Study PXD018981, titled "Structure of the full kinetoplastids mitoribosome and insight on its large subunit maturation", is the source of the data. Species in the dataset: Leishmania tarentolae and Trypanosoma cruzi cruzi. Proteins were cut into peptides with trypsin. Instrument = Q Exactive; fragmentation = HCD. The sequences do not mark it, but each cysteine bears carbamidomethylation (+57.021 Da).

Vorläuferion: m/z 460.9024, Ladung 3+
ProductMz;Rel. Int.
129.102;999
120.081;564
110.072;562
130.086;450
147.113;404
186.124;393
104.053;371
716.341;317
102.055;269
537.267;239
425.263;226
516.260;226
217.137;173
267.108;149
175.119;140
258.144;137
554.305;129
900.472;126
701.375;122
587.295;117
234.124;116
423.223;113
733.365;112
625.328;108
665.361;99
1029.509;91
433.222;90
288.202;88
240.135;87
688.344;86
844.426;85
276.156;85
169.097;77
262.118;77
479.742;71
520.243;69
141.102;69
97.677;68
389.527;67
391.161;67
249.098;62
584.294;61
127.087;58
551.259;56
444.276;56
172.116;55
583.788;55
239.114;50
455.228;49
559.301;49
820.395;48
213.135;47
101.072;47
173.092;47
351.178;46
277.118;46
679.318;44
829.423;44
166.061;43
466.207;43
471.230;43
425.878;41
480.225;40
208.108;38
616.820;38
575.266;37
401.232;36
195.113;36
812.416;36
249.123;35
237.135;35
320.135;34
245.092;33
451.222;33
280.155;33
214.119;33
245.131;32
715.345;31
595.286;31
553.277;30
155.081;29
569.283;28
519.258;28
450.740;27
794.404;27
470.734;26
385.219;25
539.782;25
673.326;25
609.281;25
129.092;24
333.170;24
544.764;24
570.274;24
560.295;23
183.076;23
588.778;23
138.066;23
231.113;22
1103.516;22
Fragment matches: 147.113 y1 +K | 276.156 y2 +E | 423.223 y3 +F | 537.267 y4 +N | 665.361 y5 +K | 794.404 y6 +E | 433.222 y7^2+ +A | 625.328 y10^2+ +LRD | 245.131 b2 +ML | 401.232 b3 +R | 516.260 b4 +D | 587.295 b5 +A | 716.341 b6 +E | 844.426 b7 +K | 479.742 b8^2+ +N | 553.277 b9^2+ +F | 129.102 y1-H2O | 130.086 y1-NH3 | 258.144 y2-H2O | 519.258 y4-H2O | 520.243 y4-NH3 | 616.820 y10-NH3^2+ | 569.283 b5-H2O | 570.274 b5-NH3 | 470.734 b8-H2O^2+ | 471.230 b8-NH3^2+ | 544.764 b9-NH3^2+ | 609.281 b10-NH3^2+ | 217.137 a2 | 559.301 a5 | 688.344 a6 | 455.228 p-NH3^3+ | 234.124 internal NF-CO | 249.123 internal FE-CO | 262.118 internal NF | 277.118 internal FE | 385.219 internal LRD | 391.161 internal NFE | 102.055 Imm-E | 104.053 Imm-M | 120.081 Imm-F
Top hit: MLRDAEKNFEK [99%]
Elemental formula: C59H97N17O19S
Monoisotopic mass: 1379.6867 Da
Error: -1.0 ppm
Backbone bonds with an ion: 10 of 10
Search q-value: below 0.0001
Protein: Uncharacterized protein (LtaPh_3026500, A0A640KMQ3)
Position in protein: 496-506
Measured neutral mass: 1379.685 Da
Residues the ladder does not order: none